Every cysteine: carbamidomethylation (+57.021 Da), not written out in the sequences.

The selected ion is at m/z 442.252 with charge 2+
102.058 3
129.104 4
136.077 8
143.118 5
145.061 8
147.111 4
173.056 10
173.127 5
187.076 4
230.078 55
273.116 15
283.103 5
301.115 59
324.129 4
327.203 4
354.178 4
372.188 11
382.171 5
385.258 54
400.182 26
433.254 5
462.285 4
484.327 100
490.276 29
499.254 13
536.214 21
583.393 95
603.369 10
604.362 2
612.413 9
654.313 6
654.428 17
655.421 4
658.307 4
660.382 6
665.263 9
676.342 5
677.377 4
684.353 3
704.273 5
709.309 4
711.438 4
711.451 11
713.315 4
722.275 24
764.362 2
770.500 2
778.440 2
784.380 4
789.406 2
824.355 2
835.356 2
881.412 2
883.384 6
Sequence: DGGAVVPLR
Reliability: almost certain
Matched intensity: 67%
Backbone bonds with an ion: 5 of 8
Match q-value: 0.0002
Neutral mass: 882.489 Da
Ions assigned:
m/z 484.33: y4
m/z 583.39: y5
m/z 301.12: b4
m/z 230.08: b3
m/z 385.26: y3
m/z 400.18: b5
m/z 654.43: y6
m/z 499.25: b6
m/z 372.19: a5
m/z 711.45: y7
m/z 173.06: b2
m/z 145.06: a2
m/z 283.10: b4-18
m/z 382.17: b5-18
m/z 433.25: parent-18^2
m/z 327.20: GAVV internal

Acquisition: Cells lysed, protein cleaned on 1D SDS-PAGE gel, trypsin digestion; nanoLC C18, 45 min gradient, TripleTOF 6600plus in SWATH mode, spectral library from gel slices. Sample details: organism: Schwanniomyces etchellsii; strain: CECT 11406; material: yeast cells. Peptides were generated by digestion with trypsin. Instrument = TripleTOF 6600+.